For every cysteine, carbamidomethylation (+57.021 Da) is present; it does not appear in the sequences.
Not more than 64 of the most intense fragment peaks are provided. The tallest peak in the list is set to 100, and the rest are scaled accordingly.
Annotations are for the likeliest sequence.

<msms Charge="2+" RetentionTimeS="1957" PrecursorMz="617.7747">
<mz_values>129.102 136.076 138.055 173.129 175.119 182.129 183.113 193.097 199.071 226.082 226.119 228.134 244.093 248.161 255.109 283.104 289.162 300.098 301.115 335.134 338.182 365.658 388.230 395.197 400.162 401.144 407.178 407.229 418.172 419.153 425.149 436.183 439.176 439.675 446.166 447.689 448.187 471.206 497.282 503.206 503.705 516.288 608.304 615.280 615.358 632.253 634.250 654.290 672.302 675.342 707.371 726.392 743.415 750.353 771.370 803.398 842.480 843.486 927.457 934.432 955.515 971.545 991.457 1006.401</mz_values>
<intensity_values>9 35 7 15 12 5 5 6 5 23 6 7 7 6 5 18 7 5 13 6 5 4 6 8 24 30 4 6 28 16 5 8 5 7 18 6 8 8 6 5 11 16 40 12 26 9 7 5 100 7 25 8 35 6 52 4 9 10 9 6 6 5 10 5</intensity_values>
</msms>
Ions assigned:
248.161,y2 +TK
395.197,y3 +M(ox)
615.280,y5 +GY
672.302,y6 +G
771.370,y7 +V
934.432,y8 +Y
991.457,y9 +G
244.093,b2 +EN
301.115,b3 +G
129.102,y1-H2O
608.304,y6-CH4SO
654.290,y6-H2O
707.371,y7-CH4SO
927.457,y9-CH4SO
226.082,b2-H2O
283.104,b3-H2O
446.166,b4-H2O
335.134,int NGY
425.149,int GGYM(ox)
136.076,imm Y
Peptide call: ENGYVGGYM(ox)TK
Reliability: confident, 99%
Modifications: oxidation on M9; Molecular formula: C53H79N13O19S; Monoisotopic mass: 1233.5336 Da; Precursor mass error: +1.0 ppm; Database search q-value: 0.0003; Precursor neutral mass: 1233.535 Da; Order not fixed by the main ion series: E1-N2, G7-Y8, T10-K11

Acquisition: Recorded for this sample: organism: human gut microbiota; material: fecal microbes (stool). Digested with trypsin. Data were collected with HCD fragmentation on Orbitrap Fusion.